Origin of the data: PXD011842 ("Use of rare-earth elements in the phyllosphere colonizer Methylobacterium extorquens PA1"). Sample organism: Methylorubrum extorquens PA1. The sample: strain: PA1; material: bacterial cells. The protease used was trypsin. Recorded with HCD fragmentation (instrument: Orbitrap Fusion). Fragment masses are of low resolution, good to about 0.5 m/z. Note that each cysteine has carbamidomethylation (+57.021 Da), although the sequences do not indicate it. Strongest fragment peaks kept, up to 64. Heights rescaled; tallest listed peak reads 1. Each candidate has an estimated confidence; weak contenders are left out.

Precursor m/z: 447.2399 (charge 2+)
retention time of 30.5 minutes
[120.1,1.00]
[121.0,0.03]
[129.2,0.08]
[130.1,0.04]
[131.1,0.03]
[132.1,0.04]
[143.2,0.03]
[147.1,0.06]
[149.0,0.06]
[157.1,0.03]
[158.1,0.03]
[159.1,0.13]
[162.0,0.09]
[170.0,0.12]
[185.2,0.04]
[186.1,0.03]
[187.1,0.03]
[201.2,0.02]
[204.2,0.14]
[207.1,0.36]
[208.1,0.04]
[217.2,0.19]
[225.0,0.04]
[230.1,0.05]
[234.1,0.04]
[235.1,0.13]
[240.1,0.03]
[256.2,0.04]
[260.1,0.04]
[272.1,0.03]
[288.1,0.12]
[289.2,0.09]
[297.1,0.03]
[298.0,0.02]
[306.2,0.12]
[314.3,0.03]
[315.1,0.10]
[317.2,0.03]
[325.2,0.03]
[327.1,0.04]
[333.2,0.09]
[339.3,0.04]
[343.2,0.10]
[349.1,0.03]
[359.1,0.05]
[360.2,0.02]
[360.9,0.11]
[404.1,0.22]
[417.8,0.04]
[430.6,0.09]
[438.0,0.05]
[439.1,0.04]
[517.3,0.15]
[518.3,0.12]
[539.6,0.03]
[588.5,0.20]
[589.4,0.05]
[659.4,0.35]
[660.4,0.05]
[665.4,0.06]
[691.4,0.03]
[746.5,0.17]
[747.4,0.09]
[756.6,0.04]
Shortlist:
- FSAAIAEGK, probability 99%
PTMs: none; Elemental formula: C40H64N10O13; Precursor error: -0.2 ppm; Explained intensity: 41%; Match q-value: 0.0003; Measured neutral mass: 892.465 Da; Order taken from the database: I5-A6
Peak labels:
ion	m/z
y1-H2O	129.2
y1	147.1
y2-NH3	187.1
y2	204.2
a2	207.1
b2-H2O	217.2
b2	235.1
b3-H2O	288.1
b3	306.2
y3	333.2
y5	517.3
y6	588.5
y6 13C	589.4
y7	659.4
y7 13C	660.4
y8	746.5
b8	747.4